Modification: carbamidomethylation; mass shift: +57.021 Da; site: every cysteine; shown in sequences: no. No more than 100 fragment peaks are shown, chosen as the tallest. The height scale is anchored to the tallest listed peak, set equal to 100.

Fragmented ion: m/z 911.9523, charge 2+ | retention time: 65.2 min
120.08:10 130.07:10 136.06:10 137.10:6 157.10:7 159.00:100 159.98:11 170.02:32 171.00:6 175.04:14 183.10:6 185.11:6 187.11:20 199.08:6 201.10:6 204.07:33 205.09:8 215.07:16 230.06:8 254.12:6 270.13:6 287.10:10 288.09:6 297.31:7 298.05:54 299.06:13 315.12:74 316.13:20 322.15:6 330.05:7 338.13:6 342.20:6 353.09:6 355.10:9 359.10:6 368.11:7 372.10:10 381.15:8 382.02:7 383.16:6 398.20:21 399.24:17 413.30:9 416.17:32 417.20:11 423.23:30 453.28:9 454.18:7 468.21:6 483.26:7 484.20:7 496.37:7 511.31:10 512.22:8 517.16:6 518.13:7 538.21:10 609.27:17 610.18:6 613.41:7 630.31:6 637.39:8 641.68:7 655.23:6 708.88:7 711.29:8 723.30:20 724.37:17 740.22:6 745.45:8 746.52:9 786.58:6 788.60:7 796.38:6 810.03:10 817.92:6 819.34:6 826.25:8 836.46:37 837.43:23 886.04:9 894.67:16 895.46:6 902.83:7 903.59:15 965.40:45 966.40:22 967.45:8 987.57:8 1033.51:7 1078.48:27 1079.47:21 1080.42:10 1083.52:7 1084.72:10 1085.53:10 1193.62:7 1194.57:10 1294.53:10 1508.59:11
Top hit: WQTLTDLELNADTFR
Match confidence: high, 99%
Molecular formula: C81H123N21O27 | Monoisotopic mass: 1821.8897 Da | Precursor mass error: +0.2 ppm | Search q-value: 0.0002 | Protein's organism: Saccharomyces cerevisiae | Residues whose order the peaks leave open: W1-Q2
Assigned peaks: 175.04 y1 | 322.15 y2 | 423.23 y3 | 538.21 y4 | 609.27 y5 | 723.30 y6 | 836.46 y7 | 965.40 y8 | 483.26 y8^2 | 1078.48 y9 | 1193.62 y10 | 1294.53 y11 | 1508.59 y13 | 315.12 b2 | 416.17 b3 | 630.31 b5 | 745.45 b6 | 987.57 b8 | 157.10 y1-18 | 819.34 y7-17 | 810.03 y14-18^2 | 298.05 b2-17 | 398.20 b3-18 | 511.31 b4-18 | 613.41 b5-17 | 1083.52 b9-17 | 287.10 a2 | 120.08 immonium F | 417.20 b3 iso1 | 610.18 y5 iso1 | 837.43 y7 iso1 | 966.40 y8 iso1 | 1079.47 y9 iso1

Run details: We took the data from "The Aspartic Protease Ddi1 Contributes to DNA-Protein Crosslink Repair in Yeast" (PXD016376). Organism of origin: Saccharomyces cerevisiae. Digestion was done with trypsin. Recorded with HCD fragmentation (instrument: Orbitrap Fusion). Fragments were measured at unit resolution, so match them within 0.5 m/z.